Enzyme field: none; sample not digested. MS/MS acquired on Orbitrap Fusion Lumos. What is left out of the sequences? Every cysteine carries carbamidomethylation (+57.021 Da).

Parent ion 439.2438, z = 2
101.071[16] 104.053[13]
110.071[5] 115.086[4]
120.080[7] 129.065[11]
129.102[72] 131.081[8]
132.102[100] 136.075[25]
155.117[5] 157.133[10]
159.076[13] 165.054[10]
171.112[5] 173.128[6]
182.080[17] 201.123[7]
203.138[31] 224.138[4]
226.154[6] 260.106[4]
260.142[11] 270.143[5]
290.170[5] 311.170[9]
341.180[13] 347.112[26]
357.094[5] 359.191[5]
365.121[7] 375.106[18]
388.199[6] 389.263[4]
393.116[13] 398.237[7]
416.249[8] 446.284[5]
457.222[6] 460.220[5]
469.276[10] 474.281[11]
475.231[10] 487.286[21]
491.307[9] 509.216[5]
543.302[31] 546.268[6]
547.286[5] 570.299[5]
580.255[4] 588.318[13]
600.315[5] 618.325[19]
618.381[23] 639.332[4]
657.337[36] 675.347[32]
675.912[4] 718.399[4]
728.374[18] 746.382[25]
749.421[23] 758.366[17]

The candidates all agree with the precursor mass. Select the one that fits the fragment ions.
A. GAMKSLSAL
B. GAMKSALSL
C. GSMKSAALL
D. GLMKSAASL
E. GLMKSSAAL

A fits best. Matched b and y ion counts: 12 for A, 9 for B, 2 for C, 5 for D and 5 for E.

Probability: 0.99
Peak assignments: a2 = 101.071, imm(M) = 104.053, b2 = 129.065, SA-28 internal = 131.081, y1 = 132.102, SA internal = 159.076, SL-28 internal = 173.128, SL internal = 201.123, y2 = 203.138, b3 = 260.106, MK internal = 260.142, y3 = 290.170, SLSA internal = 359.191, b4 = 388.199, KSLS internal = 416.249, b5-18 = 457.222, b5 = 475.231, b6-18 = 570.299, b6 = 588.318, y6 = 618.381, b7-18 = 657.337, b7 = 675.347, b8-18 = 728.374, b8 = 746.382, y7 = 749.421